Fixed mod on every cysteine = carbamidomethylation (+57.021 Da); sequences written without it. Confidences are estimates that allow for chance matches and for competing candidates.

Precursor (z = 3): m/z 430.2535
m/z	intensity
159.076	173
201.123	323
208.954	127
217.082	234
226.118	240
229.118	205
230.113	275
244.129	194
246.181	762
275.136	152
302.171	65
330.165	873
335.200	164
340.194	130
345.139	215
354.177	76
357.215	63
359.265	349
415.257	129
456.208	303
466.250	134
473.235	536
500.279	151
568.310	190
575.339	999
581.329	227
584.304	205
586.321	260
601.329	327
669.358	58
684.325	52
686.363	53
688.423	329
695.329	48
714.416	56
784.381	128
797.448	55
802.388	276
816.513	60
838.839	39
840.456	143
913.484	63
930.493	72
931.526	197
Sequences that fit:
1) KTQDKITDIVK [99%]
Formula: C56H101N15O19 | Theoretical neutral mass: 1287.7398 Da | Intensity explained: 68%
Peak identities:
159.076	173	unknown
201.123	323	DI-CO internal
208.954	127	unknown
217.082	234	TD internal
226.118	240	unknown
229.118	205	DI internal
230.113	275	TQ internal
244.129	194	DK internal
246.181	762	y2
275.136	152	unknown
302.171	65	unknown
330.165	873	ITD internal
335.200	164	unknown
340.194	130	b3-H2O
345.139	215	TQD internal
354.177	76	unknown
357.215	63	DKI internal
359.265	349	y3
415.257	129	unknown
456.208	303	b4-NH3
466.250	134	unknown
473.235	536	b4
500.279	151	unknown
568.310	190	unknown
575.339	999	y5
581.329	227	unknown
584.304	205	b5-NH3
586.321	260	unknown
601.329	327	b5
669.358	58	unknown
684.325	52	unknown
686.363	53	unknown
688.423	329	y6
695.329	48	unknown
714.416	56	b6
784.381	128	unknown
797.448	55	b7-H2O
802.388	276	unknown
816.513	60	y7
838.839	39	unknown
840.456	143	unknown
913.484	63	unknown
930.493	72	b8
931.526	197	unknown

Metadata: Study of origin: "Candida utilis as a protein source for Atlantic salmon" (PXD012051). Species: Salmo salar. Sample details: material: blood plasma. Digestion of the proteins employed trypsin. Spectrometer: Q Exactive.